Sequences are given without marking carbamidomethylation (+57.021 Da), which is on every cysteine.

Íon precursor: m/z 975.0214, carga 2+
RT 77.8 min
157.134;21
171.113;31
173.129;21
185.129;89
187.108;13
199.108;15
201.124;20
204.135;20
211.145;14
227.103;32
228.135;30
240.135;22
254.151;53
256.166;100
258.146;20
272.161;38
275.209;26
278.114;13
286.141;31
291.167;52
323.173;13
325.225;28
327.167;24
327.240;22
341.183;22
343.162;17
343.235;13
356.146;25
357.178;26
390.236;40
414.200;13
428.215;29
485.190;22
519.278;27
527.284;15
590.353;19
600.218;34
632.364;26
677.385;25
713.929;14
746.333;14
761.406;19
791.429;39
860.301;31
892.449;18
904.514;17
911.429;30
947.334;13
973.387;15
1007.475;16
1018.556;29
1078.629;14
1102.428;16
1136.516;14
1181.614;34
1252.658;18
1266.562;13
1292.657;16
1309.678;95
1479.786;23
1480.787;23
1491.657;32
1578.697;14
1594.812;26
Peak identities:
256.166 → b3
1309.678 → y12
185.129 → b2
390.236 → y3
791.429 → y7
1181.614 → y10
286.141 → int AVD
228.135 → int GIG
1018.556 → y9
357.178 → int AAVD
275.209 → y2
1594.812 → y15
677.385 → y6
1480.787 → y14 isotope
1479.786 → y14
157.134 → a2
590.353 → y5
1252.658 → y11
343.162 → int AVDG
904.514 → y8
1292.657 → y12-NH3
527.284 → b6
Match: LAAVDGIGAYNINSSLDKK
Confidence: 99%
Other candidates: none close
PTMs: none; Monoisotopic mass: 1948.0266 Da; Bond coverage: 15 of 18; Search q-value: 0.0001; Species: Fusobacterium nucleatum; Residues whose order the peaks leave open: L1-A2, S15-L16

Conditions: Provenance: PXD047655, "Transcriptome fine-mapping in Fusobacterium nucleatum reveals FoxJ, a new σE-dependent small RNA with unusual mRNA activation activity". The material is from Fusobacterium nucleatum subsp. nucleatum ATCC 23726. Sample details: strain: ATCC 23726; material: cells; genome: NZ_CP028109.1. Protease: trypsin. Instrument used: Orbitrap Fusion. Fragmentation used: HCD.